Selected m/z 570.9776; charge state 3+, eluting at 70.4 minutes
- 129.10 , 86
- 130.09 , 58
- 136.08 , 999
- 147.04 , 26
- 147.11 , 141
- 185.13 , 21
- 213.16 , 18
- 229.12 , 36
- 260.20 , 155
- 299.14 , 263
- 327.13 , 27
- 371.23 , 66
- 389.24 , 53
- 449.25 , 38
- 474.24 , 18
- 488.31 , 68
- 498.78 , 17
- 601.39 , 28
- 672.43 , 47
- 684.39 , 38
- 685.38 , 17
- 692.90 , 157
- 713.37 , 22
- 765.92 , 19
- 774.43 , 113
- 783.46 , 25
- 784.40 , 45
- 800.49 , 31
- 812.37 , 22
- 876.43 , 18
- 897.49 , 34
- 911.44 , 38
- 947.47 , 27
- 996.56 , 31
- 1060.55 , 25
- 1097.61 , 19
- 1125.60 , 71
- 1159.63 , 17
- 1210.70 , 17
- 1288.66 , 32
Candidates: {"YYNNRTVQAIVELK": "99%"}
Calculated mass: 1709.9101 Da | Mass error: +0.5 ppm | Matched intensity: 84% | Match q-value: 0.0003 | Measured neutral mass: 1709.911 Da | Stretches of unproven order: N3-T6
Peak labels: 147.11 (y1); 260.20 (y2); 389.24 (y3); 488.31 (y4); 601.39 (y5); 672.43 (y6); 800.49 (y7); 692.90 (y12^2); 774.43 (y13^2); 327.13 (b2); 812.37 (b6); 911.44 (b7); 129.10 (y1-18); 130.09 (y1-17); 371.23 (y3-18); 783.46 (y7-17); 684.39 (y12-17^2); 765.92 (y13-17^2); 299.14 (a2); 185.13 (int AI); 213.16 (int IV); 229.12 (int VE); 136.08 (imm(Y))

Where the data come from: Peptides were produced with trypsin as the protease. Spectra from Orbitrap Exploris 480, fragmentation method HCD.